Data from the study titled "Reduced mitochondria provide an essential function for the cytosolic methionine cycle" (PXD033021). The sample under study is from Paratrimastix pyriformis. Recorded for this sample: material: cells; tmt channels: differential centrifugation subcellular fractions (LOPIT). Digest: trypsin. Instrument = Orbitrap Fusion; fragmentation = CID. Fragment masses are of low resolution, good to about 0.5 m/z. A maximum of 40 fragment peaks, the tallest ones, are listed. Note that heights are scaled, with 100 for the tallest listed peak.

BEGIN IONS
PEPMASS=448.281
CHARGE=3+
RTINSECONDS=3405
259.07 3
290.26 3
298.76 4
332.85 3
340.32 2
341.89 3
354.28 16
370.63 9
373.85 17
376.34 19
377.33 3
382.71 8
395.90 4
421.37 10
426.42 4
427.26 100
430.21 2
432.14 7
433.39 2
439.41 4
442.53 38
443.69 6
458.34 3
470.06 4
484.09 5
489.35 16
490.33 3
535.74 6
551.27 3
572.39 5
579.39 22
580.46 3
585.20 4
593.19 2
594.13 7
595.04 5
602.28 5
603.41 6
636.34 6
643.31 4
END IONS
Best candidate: (+229.16)-VLHQM(+15.99)LK(+229.16) [95%]
Modifications: a TMT 6/10/11-plex tag on the N-terminus, oxidation on M5 and a TMT 6/10/11-plex tag on K7 | Elemental formula: C55[13C]8H109N13[15N]2O14S | Monoisotopic mass: 1341.8208 Da | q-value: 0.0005
Fragment annotation:
354.28 → b4^2
376.34 → y1
377.33 → y1 iso1
427.26 → b5^2
489.35 → y2
490.33 → y2 iso1
579.39 → b3
580.46 → b3 iso1
636.34 → y3